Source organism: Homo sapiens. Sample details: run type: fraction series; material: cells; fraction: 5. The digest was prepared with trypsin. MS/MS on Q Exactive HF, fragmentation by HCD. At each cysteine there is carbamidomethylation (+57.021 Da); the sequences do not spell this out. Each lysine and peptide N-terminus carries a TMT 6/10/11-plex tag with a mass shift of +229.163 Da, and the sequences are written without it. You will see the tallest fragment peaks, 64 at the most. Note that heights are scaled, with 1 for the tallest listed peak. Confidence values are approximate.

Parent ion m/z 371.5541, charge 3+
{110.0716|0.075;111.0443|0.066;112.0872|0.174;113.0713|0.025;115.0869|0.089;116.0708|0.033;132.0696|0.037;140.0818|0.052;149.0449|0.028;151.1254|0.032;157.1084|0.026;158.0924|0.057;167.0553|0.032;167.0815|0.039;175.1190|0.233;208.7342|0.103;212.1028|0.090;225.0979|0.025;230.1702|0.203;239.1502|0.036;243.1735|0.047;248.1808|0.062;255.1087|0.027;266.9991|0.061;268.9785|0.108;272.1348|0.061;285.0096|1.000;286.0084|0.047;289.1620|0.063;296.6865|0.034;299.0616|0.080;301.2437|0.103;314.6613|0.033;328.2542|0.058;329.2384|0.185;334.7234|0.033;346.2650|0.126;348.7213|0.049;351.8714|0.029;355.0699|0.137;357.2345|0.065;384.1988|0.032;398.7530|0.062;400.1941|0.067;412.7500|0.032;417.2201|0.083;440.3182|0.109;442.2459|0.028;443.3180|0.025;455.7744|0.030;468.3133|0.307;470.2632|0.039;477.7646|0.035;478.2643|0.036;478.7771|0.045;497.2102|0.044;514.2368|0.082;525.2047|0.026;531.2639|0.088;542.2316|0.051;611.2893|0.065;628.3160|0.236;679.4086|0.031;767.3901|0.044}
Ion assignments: b2-NH3 = 468.3133, y5 = 628.3160, y1 = 175.1190, tag ion = 230.1702, b1 = 329.2384, immonium R-NH3 = 112.0872, a1 = 301.2437, y4 = 531.2639, y3 = 417.2201, y4-NH3 = 514.2368, y3-NH3 = 400.1941, y5-NH3 = 611.2893, y2 = 289.1620, y2-NH3 = 272.1348, y1-NH3 = 158.0924, b4²⁺ = 348.7213, b2²⁺ = 243.1735, y6-NH3 = 767.3901, y5²⁺ = 314.6613, y6-NH3²⁺ = 384.1988, b5²⁺ = 412.7500, b4-NH3 = 679.4086, y1-H2O = 157.1084
Proposed peptides:
#1 VRPNQNR (confidence 99%)
Mods: only the fixed ones | Theoretical neutral mass: 1111.6413 Da | Explained intensity: 42% | Protein: La-related protein 4B (LARP4B, Q92615) | Residues: 229-235 | Observed mass: 1111.640 Da